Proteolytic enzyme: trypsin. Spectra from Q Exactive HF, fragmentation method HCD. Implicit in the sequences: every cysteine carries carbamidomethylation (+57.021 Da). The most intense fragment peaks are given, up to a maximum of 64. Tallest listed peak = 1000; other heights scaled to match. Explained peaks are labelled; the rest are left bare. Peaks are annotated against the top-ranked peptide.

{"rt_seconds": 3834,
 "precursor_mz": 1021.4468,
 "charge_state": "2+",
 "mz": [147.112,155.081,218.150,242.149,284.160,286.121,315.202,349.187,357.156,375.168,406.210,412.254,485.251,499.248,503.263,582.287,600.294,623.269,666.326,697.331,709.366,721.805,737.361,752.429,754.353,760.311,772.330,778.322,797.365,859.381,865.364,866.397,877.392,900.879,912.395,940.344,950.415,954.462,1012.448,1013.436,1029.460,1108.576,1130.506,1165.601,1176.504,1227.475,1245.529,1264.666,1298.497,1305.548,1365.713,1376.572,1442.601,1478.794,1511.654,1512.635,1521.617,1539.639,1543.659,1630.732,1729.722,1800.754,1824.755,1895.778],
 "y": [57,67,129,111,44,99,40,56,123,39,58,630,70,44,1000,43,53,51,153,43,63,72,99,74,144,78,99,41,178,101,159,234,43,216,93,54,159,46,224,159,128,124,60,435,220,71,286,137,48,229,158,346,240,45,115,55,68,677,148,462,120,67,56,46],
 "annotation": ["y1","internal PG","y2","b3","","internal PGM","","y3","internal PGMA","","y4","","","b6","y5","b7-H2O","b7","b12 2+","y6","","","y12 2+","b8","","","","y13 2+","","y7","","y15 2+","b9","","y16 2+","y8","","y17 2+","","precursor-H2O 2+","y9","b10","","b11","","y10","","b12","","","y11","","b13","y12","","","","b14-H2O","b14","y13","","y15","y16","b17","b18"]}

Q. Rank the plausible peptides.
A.
1. AAVAGETHEYTDMYPGMAK (prob. 90%)

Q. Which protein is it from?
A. Rubrerythrin family protein (JAY77_00505, A0A9E4TWP8, Candidatus Thiodiazotropha), residues 84 to 102 (other genes whose proteins hold it: 2).

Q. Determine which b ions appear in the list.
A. b3, b6, b7, b8, b9, b10, b11, b12, b13, b14, b17 and b18.